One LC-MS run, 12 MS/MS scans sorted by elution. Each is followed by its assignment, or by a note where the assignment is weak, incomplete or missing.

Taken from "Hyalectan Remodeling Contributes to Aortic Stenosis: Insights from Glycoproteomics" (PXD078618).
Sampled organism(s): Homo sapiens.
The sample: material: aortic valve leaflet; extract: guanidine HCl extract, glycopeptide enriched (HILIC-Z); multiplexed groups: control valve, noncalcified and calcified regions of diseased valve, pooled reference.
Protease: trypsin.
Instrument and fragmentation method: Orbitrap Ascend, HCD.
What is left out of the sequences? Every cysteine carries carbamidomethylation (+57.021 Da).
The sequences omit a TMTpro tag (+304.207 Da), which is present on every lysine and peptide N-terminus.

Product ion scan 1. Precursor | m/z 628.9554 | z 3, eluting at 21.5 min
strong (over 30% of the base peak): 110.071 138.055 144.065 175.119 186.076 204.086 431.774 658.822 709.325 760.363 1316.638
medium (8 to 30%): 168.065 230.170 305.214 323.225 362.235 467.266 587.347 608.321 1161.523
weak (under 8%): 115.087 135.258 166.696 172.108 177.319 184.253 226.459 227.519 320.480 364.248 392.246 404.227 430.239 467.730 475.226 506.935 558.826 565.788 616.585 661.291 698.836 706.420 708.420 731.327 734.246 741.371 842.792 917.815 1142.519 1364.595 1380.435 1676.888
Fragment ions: none
Likeliest peptide: none found

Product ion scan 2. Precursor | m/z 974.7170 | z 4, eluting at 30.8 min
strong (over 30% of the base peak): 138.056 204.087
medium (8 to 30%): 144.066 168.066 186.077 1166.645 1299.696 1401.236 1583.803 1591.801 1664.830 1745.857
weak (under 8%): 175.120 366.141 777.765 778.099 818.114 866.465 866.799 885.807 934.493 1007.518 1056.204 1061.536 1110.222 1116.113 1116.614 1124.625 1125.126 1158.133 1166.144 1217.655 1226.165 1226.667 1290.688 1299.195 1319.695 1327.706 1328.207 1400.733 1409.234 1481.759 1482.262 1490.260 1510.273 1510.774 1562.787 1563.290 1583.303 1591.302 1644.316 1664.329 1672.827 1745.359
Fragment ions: none
Likeliest peptide: no peptide assigned

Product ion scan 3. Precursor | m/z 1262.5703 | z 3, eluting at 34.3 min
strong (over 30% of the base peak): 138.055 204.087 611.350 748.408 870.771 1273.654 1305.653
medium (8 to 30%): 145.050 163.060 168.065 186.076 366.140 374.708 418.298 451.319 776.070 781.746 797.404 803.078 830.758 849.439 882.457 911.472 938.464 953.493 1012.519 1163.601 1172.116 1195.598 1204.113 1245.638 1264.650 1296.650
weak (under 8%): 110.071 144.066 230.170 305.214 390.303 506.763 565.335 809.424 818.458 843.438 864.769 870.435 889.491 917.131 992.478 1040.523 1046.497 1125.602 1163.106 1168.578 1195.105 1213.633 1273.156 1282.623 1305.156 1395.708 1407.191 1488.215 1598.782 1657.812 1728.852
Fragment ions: {"451.319": "y1", "611.350": "y2", "748.408": "y3", "374.708": "y3++", "911.472": "y4", "1012.519": "y5", "506.763": "y5++", "1125.602": "y6", "418.298": "b1", "565.335": "b2", "882.457": "b5", "953.493": "b6", "1040.523": "b7", "1168.578": "b8", "1282.623": "b9", "1395.708": "b10", "818.458": "b5-CH4SO", "889.491": "b6-CH4SO", "390.303": "a1", "138.055": "HexNAc fragment", "144.066": "HexNAc fragment", "168.065": "HexNAc-2H2O", "186.076": "HexNAc-H2O", "204.087": "HexNAc", "366.140": "HexHexNAc", "803.078": "Y0+++", "870.771": "Y1+++", "938.464": "Y2+++", "992.478": "Y3+++", "1046.497": "Y4+++", "1204.113": "Y0++", "1305.653": "Y1++", "1407.191": "Y2++", "1488.215": "Y3++", "110.071": "Imm-H", "305.214": "tag ion"}
Likeliest peptide: LM(+15.99)STEASQN(+1378.48)ITYHCK
Probability correct: 90%

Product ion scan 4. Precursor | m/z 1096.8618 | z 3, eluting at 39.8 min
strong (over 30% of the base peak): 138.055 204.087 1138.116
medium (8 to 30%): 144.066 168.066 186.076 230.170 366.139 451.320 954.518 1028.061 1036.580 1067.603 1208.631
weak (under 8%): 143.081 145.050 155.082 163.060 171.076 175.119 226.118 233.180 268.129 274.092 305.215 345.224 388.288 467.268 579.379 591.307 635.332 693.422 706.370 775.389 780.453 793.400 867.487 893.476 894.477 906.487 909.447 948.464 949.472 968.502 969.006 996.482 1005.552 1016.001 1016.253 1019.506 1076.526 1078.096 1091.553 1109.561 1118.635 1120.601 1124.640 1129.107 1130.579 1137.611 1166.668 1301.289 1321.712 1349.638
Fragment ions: {"451.320": "y1", "579.379": "y2", "693.422": "y3", "780.453": "y4", "867.487": "y5", "954.518": "y6", "1067.603": "y7", "1166.668": "y8", "635.332": "b3", "706.370": "b4", "793.400": "b5", "906.487": "b6", "1005.552": "b7", "1118.635": "b8", "775.389": "b5-H2O", "138.055": "HexNAc fragment", "144.066": "HexNAc fragment", "168.066": "HexNAc-2H2O", "186.076": "HexNAc-H2O", "204.087": "HexNAc", "366.139": "HexHexNAc", "1036.580": "Y0++", "1138.116": "Y1++", "305.215": "tag ion"}
Likeliest peptide: SEN(+1216.42)ASLVLSSSNQK
Probability correct: 90%

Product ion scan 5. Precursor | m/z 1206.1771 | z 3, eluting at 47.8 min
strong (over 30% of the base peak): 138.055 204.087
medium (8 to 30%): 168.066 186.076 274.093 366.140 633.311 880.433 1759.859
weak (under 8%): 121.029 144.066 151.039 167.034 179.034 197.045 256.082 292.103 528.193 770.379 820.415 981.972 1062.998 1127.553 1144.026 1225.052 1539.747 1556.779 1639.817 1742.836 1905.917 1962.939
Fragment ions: none
Likeliest peptide: no peptide assigned

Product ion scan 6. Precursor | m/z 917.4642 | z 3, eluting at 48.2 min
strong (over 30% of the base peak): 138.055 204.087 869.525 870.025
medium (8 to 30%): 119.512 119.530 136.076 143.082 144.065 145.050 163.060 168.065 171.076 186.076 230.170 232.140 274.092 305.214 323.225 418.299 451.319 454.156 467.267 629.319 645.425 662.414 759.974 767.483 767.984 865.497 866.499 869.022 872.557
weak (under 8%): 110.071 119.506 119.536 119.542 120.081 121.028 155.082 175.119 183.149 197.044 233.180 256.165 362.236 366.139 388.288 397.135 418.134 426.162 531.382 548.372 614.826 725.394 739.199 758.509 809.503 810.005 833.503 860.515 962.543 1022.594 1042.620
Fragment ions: {"451.319": "y1", "662.414": "y3", "418.299": "b1", "531.382": "b2", "645.425": "b3", "758.509": "b4", "872.557": "b5", "138.055": "HexNAc fragment", "144.065": "HexNAc fragment", "168.065": "HexNAc-2H2O", "186.076": "HexNAc-H2O", "204.087": "HexNAc", "366.139": "HexHexNAc", "767.483": "Y0++", "869.022": "Y1++", "305.214": "tag ion", "767.984": "Y0++ isotope"}
Likeliest peptide: LLNINPNK plus an N-glycan near 1216 Da; its composition is open
Probability correct: 90%

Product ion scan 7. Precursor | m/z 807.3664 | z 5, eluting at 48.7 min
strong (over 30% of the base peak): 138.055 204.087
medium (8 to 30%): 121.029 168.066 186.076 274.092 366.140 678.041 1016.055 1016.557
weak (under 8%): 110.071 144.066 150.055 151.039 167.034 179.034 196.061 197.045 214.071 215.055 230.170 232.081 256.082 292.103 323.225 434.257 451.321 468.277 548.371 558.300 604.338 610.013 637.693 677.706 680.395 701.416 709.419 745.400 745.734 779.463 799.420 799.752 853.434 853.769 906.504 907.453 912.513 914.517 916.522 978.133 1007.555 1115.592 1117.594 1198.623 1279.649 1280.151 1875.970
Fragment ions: {"451.321": "y1", "701.416": "y3", "912.513": "y5", "434.257": "b1", "680.395": "b3", "779.463": "b4", "916.522": "b5", "138.055": "HexNAc fragment", "144.066": "HexNAc fragment", "168.066": "HexNAc-2H2O", "186.076": "HexNAc-H2O", "204.087": "HexNAc", "274.092": "NeuAc-H2O", "292.103": "NeuAc", "366.140": "HexHexNAc", "610.013": "Y0+++", "677.706": "Y1+++", "745.400": "Y2+++", "799.420": "Y3+++", "853.434": "Y4+++", "907.453": "Y5+++", "914.517": "Y0++", "1016.055": "Y1++", "1117.594": "Y2++", "1198.623": "Y3++", "1279.649": "Y4++", "110.071": "Imm-H", "678.041": "Y1+++ isotope", "745.734": "Y2+++ isotope", "799.752": "Y3+++ isotope", "1016.557": "Y1++ isotope", "1280.151": "Y4++ isotope"}
Likeliest peptide: EVFVHPN(+2204.77)YSK
Probability correct: 90%

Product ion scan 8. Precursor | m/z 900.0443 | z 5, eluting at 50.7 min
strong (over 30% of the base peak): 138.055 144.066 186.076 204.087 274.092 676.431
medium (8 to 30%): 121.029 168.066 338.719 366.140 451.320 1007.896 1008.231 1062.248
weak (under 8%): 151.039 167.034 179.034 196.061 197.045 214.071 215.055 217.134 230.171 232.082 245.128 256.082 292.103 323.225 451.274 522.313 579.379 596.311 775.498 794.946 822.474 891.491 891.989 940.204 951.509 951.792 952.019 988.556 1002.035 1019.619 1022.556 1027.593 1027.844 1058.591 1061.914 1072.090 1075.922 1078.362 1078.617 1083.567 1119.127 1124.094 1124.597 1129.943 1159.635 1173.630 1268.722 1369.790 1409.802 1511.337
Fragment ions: none
Likeliest peptide: unknown

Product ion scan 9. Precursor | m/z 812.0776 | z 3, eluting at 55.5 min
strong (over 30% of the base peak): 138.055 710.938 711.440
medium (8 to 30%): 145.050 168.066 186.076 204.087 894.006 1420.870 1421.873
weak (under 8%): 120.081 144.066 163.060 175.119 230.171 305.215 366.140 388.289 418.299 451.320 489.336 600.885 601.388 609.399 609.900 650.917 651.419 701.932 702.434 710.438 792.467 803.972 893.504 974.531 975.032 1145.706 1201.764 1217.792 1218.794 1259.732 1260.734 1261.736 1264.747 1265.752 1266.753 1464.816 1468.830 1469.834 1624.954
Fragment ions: {"175.119": "y1", "418.299": "b1", "489.336": "b2", "711.440": "y6-H2O", "138.055": "HexNAc fragment", "144.066": "HexNAc fragment", "168.066": "HexNAc-2H2O", "186.076": "HexNAc-H2O", "204.087": "HexNAc", "366.140": "HexHexNAc", "609.399": "Y0++", "710.938": "Y1++", "893.504": "Y3++", "974.531": "Y4++", "1217.792": "Y0", "1420.870": "Y1", "305.215": "tag ion", "1218.794": "Y0 isotope", "1421.873": "Y1 isotope"}
Likeliest peptide: LALN(+1216.42)LTLR
Probability correct: 90%

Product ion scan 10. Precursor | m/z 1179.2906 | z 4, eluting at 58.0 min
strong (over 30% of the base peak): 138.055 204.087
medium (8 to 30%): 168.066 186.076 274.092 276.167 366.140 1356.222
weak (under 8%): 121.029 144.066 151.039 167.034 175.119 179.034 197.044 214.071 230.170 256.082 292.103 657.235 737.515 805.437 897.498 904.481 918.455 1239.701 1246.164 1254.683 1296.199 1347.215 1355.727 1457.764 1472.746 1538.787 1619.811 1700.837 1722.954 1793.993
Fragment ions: {"175.119": "y1", "276.167": "y2", "737.515": "b1", "1239.701": "b5", "805.437": "b8++", "1722.954": "b9", "1793.993": "b10", "897.498": "b10++", "138.055": "HexNAc fragment", "144.066": "HexNAc fragment", "168.066": "HexNAc-2H2O", "186.076": "HexNAc-H2O", "204.087": "HexNAc", "274.092": "NeuAc-H2O", "292.103": "NeuAc", "366.140": "HexHexNAc", "657.235": "HexHexNAcNeuAc", "904.481": "Y1+++", "1254.683": "Y0++", "1356.222": "Y1++", "1457.764": "Y2++", "1538.787": "Y3++", "1619.811": "Y4++", "1700.837": "Y5++"}
Likeliest peptide: KVCQDCPLLAPLN(+2204.77)DTR with an M+1 precursor
Probability correct: 90%

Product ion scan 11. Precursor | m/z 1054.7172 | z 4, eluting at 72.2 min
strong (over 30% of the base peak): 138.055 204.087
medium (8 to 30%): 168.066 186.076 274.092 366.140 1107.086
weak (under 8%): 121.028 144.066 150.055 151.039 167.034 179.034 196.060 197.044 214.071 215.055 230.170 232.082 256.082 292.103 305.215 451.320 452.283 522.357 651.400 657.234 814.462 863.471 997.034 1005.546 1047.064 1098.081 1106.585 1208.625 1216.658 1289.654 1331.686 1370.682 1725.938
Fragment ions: {"451.320": "y1", "522.357": "y2", "651.400": "y3", "814.462": "y4", "1216.658": "y8", "1331.686": "y9", "452.283": "b1", "138.055": "HexNAc fragment", "144.066": "HexNAc fragment", "168.066": "HexNAc-2H2O", "186.076": "HexNAc-H2O", "204.087": "HexNAc", "274.092": "NeuAc-H2O", "292.103": "NeuAc", "366.140": "HexHexNAc", "657.234": "HexHexNAcNeuAc", "1005.546": "Y0++", "1107.086": "Y1++", "1208.625": "Y2++", "1289.654": "Y3++", "1370.682": "Y4++", "305.215": "tag ion"}
Likeliest peptide: FLN(+2204.77)DTMAVYEAK with an M+1 precursor
Probability correct: 90%

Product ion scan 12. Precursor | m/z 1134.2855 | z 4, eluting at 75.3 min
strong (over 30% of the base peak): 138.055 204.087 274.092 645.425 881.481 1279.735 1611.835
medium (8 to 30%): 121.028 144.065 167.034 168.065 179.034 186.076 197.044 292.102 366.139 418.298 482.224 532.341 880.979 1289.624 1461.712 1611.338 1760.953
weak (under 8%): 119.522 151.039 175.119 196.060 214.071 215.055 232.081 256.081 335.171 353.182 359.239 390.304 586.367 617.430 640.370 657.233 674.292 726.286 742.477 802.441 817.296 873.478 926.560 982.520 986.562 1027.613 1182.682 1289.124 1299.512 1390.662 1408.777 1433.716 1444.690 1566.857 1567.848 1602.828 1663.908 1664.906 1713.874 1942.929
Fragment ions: {"175.119": "y1", "359.239": "y3", "586.367": "y5", "802.441": "y7", "873.478": "y8", "986.562": "y9", "1182.682": "y11", "1279.735": "y12", "640.370": "y12++", "1408.777": "y13", "1566.857": "y15", "1663.908": "y16", "1760.953": "y17", "880.979": "y17++", "1289.124": "y25++", "418.298": "b1", "532.341": "b2", "645.425": "b3", "742.477": "b4", "926.560": "b6", "1027.613": "b7", "1461.712": "b11", "1942.929": "b16", "1444.690": "b11-NH3", "390.304": "a1", "617.430": "a3", "1433.716": "a11", "138.055": "HexNAc fragment", "144.065": "HexNAc fragment", "168.065": "HexNAc-2H2O", "186.076": "HexNAc-H2O", "204.087": "HexNAc", "274.092": "NeuAc-H2O", "292.102": "NeuAc", "366.139": "HexHexNAc", "657.233": "HexHexNAcNeuAc", "1611.338": "Y0++", "353.182": "int. PPGT", "482.224": "int. PPGTE", "881.481": "y17++ isotope", "1567.848": "y15 isotope", "1611.835": "Y0++ isotope", "1664.906": "y16 isotope"}
Likeliest peptide: INLPPSTGCGCPPGTEPPVLASEVQALR plus O-linked sugar of composition HexNAc2Hex2NeuAc2 (+1312.455 Da), site not determined
Probability correct: 90%